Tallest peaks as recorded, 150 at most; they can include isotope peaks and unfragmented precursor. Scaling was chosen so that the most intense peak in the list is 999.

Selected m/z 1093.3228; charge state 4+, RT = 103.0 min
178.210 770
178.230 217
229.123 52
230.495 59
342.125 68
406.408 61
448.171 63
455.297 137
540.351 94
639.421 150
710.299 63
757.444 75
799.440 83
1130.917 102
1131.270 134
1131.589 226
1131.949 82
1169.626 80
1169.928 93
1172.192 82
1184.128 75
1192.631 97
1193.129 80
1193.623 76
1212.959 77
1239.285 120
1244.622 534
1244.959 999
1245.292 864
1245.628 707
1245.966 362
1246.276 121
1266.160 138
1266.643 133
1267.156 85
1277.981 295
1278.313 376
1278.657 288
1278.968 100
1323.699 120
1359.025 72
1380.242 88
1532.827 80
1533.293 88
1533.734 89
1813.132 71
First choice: AILK[+114.0429]VPEDPTQC[+57.0215]FLLFANQTEKDIILREDLEELQAR
Reliability: tentative, 60%
Fragment ions: {"799.440": "y13++", "1192.631": "y20++", "1266.160": "y21++", "1130.917": "y28+++", "1244.622": "y31+++", "540.351": "b4", "639.421": "b5", "455.297": "internal LK[+114.0429]V", "1193.129": "y20++ M+1", "1193.623": "y20++ M+2", "1244.959": "y31+++ M+1", "1245.292": "y31+++ M+2", "1245.628": "y31+++ M+3"}

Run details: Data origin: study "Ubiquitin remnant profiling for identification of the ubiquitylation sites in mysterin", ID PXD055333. This sample is of Homo sapiens origin. Sample conditions: strain: HEK293T; material: cells; genotype: mysterin RING finger mutant (H4014N) overexpression; extract: K-ε-GG ubiquitin remnant peptide enrichment. Digestion was done with trypsin. The fragmentation method was HCD, and the measurements were made on Orbitrap Fusion Lumos.